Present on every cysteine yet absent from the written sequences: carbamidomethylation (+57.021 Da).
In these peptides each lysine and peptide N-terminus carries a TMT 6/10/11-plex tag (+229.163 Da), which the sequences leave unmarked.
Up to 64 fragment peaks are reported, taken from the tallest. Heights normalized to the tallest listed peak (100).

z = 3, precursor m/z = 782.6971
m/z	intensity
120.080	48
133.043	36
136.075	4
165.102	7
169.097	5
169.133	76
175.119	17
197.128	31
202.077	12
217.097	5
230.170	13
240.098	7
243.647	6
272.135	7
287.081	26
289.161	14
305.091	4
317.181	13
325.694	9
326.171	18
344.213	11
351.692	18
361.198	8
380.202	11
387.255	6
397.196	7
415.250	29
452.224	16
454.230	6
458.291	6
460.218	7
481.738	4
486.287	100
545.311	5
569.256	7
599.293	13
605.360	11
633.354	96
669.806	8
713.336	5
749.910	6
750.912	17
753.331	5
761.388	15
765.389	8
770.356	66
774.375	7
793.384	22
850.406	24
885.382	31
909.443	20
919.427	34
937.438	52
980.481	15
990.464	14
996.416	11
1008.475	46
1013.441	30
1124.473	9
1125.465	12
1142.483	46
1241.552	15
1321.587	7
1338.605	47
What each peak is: [(175.119, "y1+ +R"), (289.161, "y2+ +N"), (452.224, "y3+ +Y"), (599.293, "y4+ +F"), (713.336, "y5+ +N"), (770.356, "y6+ +G"), (885.382, "y7+ +N(deam)"), (1013.441, "y8+ +Q"), (1142.483, "y9+ +E"), (1241.552, "y10+ +V"), (1338.605, "y11+ +P"), (669.806, "y11++"), (344.213, "b1+ +N"), (415.250, "b2+ +A"), (486.287, "b3+ +A"), (633.354, "b4+ +F"), (793.384, "b5+ +C"), (850.406, "b6+ +G"), (937.438, "b7+ +S"), (1008.475, "b8+ +A"), (272.135, "y2-NH3+"), (753.331, "y6-NH3+"), (996.416, "y8-NH3+"), (1124.473, "y9-H2O+"), (1125.465, "y9-NH3+"), (1321.587, "y11-NH3+"), (919.427, "b7-H2O+"), (990.464, "b8-H2O+"), (387.255, "a2+"), (458.291, "a3+"), (605.360, "a4+"), (765.389, "a5+"), (909.443, "a7+"), (980.481, "a8+"), (169.097, "int. AP"), (169.133, "int. PV-CO"), (197.128, "int. PV"), (287.081, "int. CGS-H2O"), (305.091, "int. CGS"), (326.171, "int. PVE"), (454.230, "int. PVEQ"), (569.256, "int. PVEQN(deam)"), (120.080, "imm(F)"), (133.043, "imm(C(cam))"), (136.075, "imm(Y)"), (230.170, "cleaved tag")]
Possible sequences:
1. NAAFCGSAPVEQN(deam)GNFYNR, probability 99%
Precursor mass error: -0.1 ppm
Intensity explained: 87%
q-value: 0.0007
Protein match: Nitrilase family protein (EU348_13695, A0A411DPA3)
Measured neutral mass: 2345.069 Da
Residues the ladder does not order: none

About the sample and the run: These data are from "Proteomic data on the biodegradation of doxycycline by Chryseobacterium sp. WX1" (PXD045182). Sample origin: Chryseobacterium sp. P567. Sample conditions: strain: WX1; material: cells; time: 24 h; medium: doxycycline degradation medium. Enzyme used for proteolysis: trypsin. Instrument = Orbitrap Exploris 480; fragmentation = HCD.